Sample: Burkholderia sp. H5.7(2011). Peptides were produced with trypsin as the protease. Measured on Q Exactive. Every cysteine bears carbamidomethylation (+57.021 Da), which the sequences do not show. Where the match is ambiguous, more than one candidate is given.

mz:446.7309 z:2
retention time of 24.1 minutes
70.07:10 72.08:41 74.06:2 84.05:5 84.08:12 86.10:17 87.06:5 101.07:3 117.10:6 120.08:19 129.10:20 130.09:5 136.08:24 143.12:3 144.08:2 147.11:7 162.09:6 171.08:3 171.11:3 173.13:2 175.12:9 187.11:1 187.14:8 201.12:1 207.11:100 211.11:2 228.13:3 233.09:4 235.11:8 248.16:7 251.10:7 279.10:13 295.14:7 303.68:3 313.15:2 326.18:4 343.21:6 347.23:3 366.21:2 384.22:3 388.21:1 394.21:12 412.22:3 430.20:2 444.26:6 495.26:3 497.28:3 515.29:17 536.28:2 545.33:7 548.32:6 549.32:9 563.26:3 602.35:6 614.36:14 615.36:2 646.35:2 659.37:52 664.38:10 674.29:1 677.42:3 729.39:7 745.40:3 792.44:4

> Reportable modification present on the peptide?
No modification to report.

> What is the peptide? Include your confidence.
YDVATPAR - 99%

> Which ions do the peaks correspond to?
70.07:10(imm. P) 72.08:41(imm. V) 74.06:2(imm. T) 84.05:5(?) 84.08:12(?) 86.10:17(?) 87.06:5(?) 101.07:3(?) 117.10:6(?) 120.08:19(?) 129.10:20(?) 130.09:5(?) 136.08:24(imm. Y) 143.12:3(?) 144.08:2(?) 147.11:7(?) 162.09:6(?) 171.08:3(?) 171.11:3(?) 173.13:2(?) 175.12:9(y(1)) 187.11:1(?) 187.14:8(?) 201.12:1(?) 207.11:100(?) 211.11:2(?) 228.13:3(?) 233.09:4(?) 235.11:8(?) 248.16:7(?) 251.10:7(a(2)) 279.10:13(b(2)) 295.14:7(?) 303.68:3(?) 313.15:2(?) 326.18:4(y(3)-NH3) 343.21:6(y(3)) 347.23:3(?) 366.21:2(?) 384.22:3(?) 388.21:1(?) 394.21:12(?) 412.22:3(?) 430.20:2(?) 444.26:6(y(4)) 495.26:3(?) 497.28:3(y(5)-H2O) 515.29:17(y(5)) 536.28:2(?) 545.33:7(?) 548.32:6(?) 549.32:9(?) 563.26:3(?) 602.35:6(?) 614.36:14(y(6)) 615.36:2(?) 646.35:2(?) 659.37:52(?) 664.38:10(?) 674.29:1(?) 677.42:3(?) 729.39:7(y(7)) 745.40:3(?) 792.44:4(?)
Another precursor seems to contribute: SFGGPTVTK, charge 2, m/z 447.24; its peaks: 147.11 is y(1); 235.11 is b(2); 248.16 is y(2); 347.23 is y(3); 545.33 is y(5); 602.35 is y(6); 659.37 is y(7)